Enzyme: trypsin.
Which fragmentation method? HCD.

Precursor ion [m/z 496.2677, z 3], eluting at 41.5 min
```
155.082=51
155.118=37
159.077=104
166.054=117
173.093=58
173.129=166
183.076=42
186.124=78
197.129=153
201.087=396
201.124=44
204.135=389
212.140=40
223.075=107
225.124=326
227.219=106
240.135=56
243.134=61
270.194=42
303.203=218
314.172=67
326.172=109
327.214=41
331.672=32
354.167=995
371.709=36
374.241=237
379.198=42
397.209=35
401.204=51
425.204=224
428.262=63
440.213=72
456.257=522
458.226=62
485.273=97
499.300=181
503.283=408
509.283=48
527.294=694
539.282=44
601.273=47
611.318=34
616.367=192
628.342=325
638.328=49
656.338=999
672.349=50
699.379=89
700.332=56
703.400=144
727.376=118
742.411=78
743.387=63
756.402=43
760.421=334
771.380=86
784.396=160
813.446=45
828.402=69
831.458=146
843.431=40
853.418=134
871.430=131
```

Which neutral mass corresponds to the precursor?
1485.781 Da [(m/z − 1.00728) × 3].

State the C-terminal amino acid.
Lysine, written K.

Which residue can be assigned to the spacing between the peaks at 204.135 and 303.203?
gap=99.068; residue=valine (V); residue mass=99.068

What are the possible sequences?
RIGEAEAGSIEAVGK
P(correct): 99%

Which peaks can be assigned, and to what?
y2 204.14
y3 303.20
y4 374.24
y5 503.28
y6 616.37
y7 703.40
y8 760.42
y9 831.46
b2 270.19
b3 327.21
b4 456.26
b5 527.29
b6 656.34
b7 727.38
b8 784.40
b9 871.43
y2-H2O 186.12
y5-H2O 485.27
y8-H2O 742.41
y8-H2O 2+ 371.71
y9-H2O 813.45
b5-H2O 509.28
b6-H2O 638.33
b9-H2O 853.42
a4 428.26
a5 499.30
a6 628.34
a7 699.38
a8 756.40
a9 843.43
int(EA-CO) 173.09
int(SI-CO) 173.13
int(EA-H2O) 183.08
int(EA) 201.09
int(SI) 201.12
int(IE-H2O) 225.12
int(IE) 243.13
int(IEA) 314.17
int(SIEA) 401.20

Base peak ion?
The signal at m/z 656.338 corresponds to b6, namely the first 6 residues (RIGEAE), charge 1+.